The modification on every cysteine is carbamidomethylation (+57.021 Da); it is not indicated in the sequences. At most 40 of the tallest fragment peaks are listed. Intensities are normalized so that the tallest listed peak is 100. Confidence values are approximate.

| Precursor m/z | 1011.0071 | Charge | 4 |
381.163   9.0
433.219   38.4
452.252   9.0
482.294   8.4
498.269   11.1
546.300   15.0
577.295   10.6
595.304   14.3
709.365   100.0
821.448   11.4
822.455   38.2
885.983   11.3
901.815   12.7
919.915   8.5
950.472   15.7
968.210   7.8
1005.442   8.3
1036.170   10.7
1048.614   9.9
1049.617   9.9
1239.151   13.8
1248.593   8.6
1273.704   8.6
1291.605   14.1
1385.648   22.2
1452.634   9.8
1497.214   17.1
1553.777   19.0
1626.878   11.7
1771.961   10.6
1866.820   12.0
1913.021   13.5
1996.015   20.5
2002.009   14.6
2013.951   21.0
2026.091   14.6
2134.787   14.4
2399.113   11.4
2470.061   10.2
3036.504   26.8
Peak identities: 433.219 = y(4), 546.300 = y(5), 709.365 = y(6), 822.455 = y(7), 1048.614 = y(9), 1273.704 = y(11), 885.983 = y(16)++, 1452.634 = b(13), 1866.820 = b(16), 2399.113 = b(20), 1248.593 = b(21)++, 1497.214 = b(26)++, 1553.777 = b(27)++, 1036.170 = b(27)+++, 1049.617 = y(9) iso1
Candidates:
#1 SSQSLLHSN[Deamidated]GYNYLDWYLQKPGQSPQLLIYLGSNR, tentative
#2 SSQSLLHSNGYN[Deamidated]YLDWYLQKPGQSPQLLIYLGSNR, speculative

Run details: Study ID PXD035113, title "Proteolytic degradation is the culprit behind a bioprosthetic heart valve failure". The sample is from Homo sapiens. Protease: trypsin. The spectra were recorded on maXis.